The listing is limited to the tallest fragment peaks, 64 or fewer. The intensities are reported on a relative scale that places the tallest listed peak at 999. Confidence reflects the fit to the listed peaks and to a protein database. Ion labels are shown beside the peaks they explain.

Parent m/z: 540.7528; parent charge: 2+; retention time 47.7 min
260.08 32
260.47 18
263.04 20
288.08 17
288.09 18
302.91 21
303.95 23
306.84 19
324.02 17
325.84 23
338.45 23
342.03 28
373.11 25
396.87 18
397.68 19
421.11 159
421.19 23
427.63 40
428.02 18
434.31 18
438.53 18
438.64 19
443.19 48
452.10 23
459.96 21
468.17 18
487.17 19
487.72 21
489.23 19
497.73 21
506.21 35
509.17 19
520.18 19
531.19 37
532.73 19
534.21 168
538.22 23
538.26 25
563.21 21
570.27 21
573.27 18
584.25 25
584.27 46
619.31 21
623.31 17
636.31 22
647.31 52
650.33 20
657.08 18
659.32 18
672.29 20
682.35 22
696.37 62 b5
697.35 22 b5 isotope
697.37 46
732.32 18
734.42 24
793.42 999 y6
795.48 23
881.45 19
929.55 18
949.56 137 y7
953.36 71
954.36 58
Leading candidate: MRM(+15.99)C(+57.02)TPIR
Confidence: speculative, 25%
Competing matches: M(+15.99)RMC(+57.02)TPIR, speculative, 15%

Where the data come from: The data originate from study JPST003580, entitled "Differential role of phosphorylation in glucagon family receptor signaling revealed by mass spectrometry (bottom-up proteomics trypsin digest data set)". The biological source of the sample is Homo sapiens. Sample conditions: strain: FreeStyle 293-F; material: cells; treatment: GIP (1-42); dose: 1 µM; time: 10 min. Cleaved with trypsin. Fragments were measured at unit resolution, so match them within 0.5 m/z.